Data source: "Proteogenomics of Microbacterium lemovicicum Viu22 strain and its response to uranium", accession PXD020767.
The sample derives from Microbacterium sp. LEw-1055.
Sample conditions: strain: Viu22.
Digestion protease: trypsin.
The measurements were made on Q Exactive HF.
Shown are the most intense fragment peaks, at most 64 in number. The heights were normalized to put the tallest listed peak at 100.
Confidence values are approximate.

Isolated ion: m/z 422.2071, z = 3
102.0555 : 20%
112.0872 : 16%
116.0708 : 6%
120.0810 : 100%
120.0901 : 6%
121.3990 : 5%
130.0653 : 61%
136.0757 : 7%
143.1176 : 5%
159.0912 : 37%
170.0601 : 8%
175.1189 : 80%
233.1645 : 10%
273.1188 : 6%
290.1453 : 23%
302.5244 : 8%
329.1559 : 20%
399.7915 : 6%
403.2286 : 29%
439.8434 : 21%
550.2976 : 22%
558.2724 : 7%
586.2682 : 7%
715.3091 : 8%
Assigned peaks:
ion	m/z
y(1) +R	175.12
y(2) +D	290.15
y(3) +I	403.23
y(4) +F	550.30
b(3) +GDR	329.16
b(5) +AW	586.27
b(6) +E	715.31
y(2)-NH3	273.12
a(5)	558.27
imm(E)	102.06
imm(R-NH3)	112.09
imm(F)	120.08
imm(W)	159.09
Match: GDRAWEFIDR (confident)
Formula: C56H81N17O17 | Theoretical neutral mass: 1263.5996 Da | Explained intensity: 72% | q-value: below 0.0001